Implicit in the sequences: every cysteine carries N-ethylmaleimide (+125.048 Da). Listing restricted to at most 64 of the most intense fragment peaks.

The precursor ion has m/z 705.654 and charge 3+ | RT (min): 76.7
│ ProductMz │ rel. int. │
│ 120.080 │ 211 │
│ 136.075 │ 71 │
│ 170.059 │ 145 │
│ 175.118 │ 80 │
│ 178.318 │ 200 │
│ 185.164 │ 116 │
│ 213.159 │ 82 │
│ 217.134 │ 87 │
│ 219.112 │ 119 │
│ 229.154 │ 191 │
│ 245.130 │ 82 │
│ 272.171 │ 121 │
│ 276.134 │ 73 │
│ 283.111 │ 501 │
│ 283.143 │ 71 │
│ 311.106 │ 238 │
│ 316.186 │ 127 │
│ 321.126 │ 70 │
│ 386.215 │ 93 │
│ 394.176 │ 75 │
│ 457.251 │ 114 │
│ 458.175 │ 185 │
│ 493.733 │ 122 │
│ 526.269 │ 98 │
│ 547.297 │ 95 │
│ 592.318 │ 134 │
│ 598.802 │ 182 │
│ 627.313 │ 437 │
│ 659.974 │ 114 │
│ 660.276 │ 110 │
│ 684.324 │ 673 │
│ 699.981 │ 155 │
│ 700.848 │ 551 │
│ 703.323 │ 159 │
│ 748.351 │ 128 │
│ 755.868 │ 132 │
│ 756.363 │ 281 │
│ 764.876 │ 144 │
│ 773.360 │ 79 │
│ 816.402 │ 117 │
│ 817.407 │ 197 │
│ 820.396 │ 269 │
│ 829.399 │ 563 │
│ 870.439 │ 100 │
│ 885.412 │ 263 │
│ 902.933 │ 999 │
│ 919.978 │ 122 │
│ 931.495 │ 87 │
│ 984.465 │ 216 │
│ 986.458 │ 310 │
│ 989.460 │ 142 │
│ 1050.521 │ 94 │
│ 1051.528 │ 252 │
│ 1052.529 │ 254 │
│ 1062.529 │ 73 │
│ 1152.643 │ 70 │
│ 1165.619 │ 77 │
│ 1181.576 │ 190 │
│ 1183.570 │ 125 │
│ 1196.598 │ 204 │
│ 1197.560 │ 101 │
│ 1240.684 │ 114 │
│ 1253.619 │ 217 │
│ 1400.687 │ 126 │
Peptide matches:
  M(+15.99)YFEQFGPITHCTIMR: high, 99%
Calculated mass: 2113.9424 Da
Share of listed intensity explained: 62%
Stretches of unproven order: P8-I9, C12-M15
Annotation: 175.118: y1+, 748.351: y5+, 885.412: y6+, 986.458: y7+, 493.733: y7++, 1196.598: y9+, 598.802: y9++, 1253.619: y10+, 627.313: y10++, 1400.687: y11+, 700.848: y11++, 764.876: y12++, 829.399: y13++, 902.933: y14++, 984.465: y15++, 311.106: b2+, 458.175: b3+, 755.868: y12-H2O++, 756.363: y12-NH3++, 820.396: y13-H2O++, 394.176: b3-CH4SO+, 283.111: a2+, 684.324: p-CH4SO+++, 699.981: p-NH3+++, 276.134: int. QF, 120.080: F immonium, 136.075: Y immonium

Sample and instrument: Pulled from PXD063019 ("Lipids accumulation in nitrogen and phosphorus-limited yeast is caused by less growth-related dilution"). Species listed for the study: Yarrowia lipolytica and Rhodotorula toruloides. Recorded for this sample: strain: IFO0880; material: cells; method: label-free data-dependent acquisition, Orbitrap Fusion Lumos. Cleaved with trypsin. Fragmented using HCD.